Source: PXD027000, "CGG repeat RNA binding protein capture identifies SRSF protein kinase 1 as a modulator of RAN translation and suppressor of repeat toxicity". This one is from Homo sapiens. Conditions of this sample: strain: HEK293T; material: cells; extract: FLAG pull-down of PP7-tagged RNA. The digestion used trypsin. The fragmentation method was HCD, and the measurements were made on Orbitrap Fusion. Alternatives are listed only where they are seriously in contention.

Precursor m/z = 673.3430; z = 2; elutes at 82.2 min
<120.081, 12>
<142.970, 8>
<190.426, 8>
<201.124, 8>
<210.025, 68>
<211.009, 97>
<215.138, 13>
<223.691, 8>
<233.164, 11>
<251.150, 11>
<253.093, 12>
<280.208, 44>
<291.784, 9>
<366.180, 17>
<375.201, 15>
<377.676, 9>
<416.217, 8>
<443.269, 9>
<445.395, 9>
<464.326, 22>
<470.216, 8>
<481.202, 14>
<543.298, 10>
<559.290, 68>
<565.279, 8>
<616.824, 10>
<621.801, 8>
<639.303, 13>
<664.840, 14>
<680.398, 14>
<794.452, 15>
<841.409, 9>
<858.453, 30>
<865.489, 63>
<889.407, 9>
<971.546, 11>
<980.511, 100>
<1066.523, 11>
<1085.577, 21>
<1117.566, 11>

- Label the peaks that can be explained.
  201.12 = a2; 251.15 = int(LH); 253.09 = int(HD); 366.18 = b3; 464.33 = y4; 481.20 = b4; 559.29 = y10^2; 664.84 = prec-17^2; 680.40 = y6; 794.45 = y7; 865.49 = y8; 980.51 = y9; 1117.57 = y10

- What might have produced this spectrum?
  - DLHDANTDLIGR[Label:13C(6)] (confident)